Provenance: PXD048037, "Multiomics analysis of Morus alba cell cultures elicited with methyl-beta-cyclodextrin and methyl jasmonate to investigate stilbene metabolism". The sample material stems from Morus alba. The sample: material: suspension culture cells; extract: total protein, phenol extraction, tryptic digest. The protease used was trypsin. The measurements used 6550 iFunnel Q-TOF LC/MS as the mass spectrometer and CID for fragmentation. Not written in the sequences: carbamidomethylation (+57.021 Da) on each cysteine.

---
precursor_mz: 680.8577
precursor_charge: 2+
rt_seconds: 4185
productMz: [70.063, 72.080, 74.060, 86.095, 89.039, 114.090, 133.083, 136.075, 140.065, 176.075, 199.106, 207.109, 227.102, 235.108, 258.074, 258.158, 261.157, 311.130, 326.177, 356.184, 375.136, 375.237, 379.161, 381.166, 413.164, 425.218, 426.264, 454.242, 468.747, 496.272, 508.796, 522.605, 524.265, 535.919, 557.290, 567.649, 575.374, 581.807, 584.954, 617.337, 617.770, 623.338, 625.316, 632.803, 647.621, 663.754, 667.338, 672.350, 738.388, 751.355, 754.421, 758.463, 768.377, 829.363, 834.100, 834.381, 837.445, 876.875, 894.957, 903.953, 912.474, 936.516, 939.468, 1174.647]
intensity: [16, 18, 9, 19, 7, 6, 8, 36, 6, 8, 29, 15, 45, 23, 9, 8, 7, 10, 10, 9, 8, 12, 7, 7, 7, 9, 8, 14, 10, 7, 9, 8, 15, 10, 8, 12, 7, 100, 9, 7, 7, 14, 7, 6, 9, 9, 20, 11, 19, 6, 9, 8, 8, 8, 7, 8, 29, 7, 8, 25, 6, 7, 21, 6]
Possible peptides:
#1 [Formyl]-VAPEVVAEYTVR	fairly high
Modifications: formylation on the N-terminus | Monoisotopic mass: 1359.7034 Da | Precursor mass error: -1.9 ppm | Backbone bonds with an ion: 7 of 11 | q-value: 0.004 | Source protein: Fructose-bisphosphate aldolase (L484_013808, W9QQH1) | Protein positions: 238-249
Explained peaks:
- y3, 375.237
- y5, 667.338
- y6, 738.388
- y7, 837.445
- y8, 936.516
- y10^2, 581.807
- y11^2, 617.337
- b2, 199.106
- b5, 524.265
- b6, 623.338
- a5, 496.272
- prec-NH3^2, 672.350
- PEVVAE internal, 625.316
- imm(P), 70.063
- imm(V), 72.080
- imm(T), 74.060
- imm(Y), 136.075